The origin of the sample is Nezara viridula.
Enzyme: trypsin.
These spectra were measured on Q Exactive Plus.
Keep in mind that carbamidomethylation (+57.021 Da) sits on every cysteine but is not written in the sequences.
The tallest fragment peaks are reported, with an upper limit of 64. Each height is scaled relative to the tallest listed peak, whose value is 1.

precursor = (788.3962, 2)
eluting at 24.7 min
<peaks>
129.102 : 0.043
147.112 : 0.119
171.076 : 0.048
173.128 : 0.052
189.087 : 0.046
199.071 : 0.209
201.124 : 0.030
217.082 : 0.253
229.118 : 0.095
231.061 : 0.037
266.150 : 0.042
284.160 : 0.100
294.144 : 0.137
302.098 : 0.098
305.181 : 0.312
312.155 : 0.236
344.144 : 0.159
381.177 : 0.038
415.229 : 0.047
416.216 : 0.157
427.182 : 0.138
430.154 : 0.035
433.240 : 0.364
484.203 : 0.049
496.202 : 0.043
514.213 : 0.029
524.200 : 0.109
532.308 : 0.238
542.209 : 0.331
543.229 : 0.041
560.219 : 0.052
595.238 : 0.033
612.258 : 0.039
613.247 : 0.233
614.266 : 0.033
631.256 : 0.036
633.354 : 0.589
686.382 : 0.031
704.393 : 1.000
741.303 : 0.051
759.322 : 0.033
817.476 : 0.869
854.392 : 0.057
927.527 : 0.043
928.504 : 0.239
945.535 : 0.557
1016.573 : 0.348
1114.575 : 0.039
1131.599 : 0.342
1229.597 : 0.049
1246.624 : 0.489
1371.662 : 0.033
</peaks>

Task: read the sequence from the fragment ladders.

The precursor is at m/z 788.3962, its charge is 2+, and its neutral mass is 1574.778 Da.

y fragments, read from the C-terminus, starting with one water and one proton (19.018):
y1 147.112: +128.094 = K
y3 305.181: +158.069 = perhaps A + S, or G + T (order unknown)
y4 433.240: +128.059 = Q
y5 532.308: +99.068 = V
y6 633.354: +101.046 = T
y7 704.393: +71.039 = A
y8 817.476: +113.083 = L/I
y9 945.535: +128.059 = Q
y10 1016.573: +71.038 = A
y11 1131.599: +115.026 = D
y12 1246.624: +115.025 = D
Final y -> MH+: 329.16 = a gap of unknown composition

The b ions, taken from the N-terminus, build up from a proton (1.007):
b2 217.082: +216.075 = perhaps D + T, or E + S (order unknown)
b ion 560.219: +343.137 = a gap of unknown composition
b ion 631.256: +71.037 = A
b ion 759.322: +128.066 = Q

From b 217.082, y 1246.624 and the neutral mass: 113.09 = L/I

Sequence with mass gaps: [216.075]LDDAQLATVQ[158.069]K. L stands for leucine or isoleucine, which have the same mass.

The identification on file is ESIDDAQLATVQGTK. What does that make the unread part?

ES accounts for the 216.075 gap (calc. 216.075).
GT accounts for the 158.069 gap (calc. 158.069).
Peptide mass: 1574.779 Da (calculated).

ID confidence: firm, 99%
Assignments:
y7 704.393
y8 817.476
y6 633.354
y9 945.535
y12 1246.624
y4 433.240
y10 1016.573
y11 1131.599
b5-H2O 542.209
y3 305.181
b2 217.082
y9-NH3 928.504
y5 532.308
b3-H2O 312.155
b6-H2O 613.247
b2-H2O 199.071
IDD internal 344.144
y4-NH3 416.216
b4-H2O 427.182
y1 147.112
DDA internal 302.098
ID internal 229.118
b8-H2O 854.392
SI-CO internal 173.128
b5 560.219
b7-H2O 741.303
y12-NH3 1229.597
y4-H2O 415.229
a2 189.087
y1-H2O 129.102
y9-H2O 927.527
y11-NH3 1114.575
DD internal 231.061
b6 631.256
DDAQ internal 430.154
b7 759.322
y7-H2O 686.382
SI internal 201.124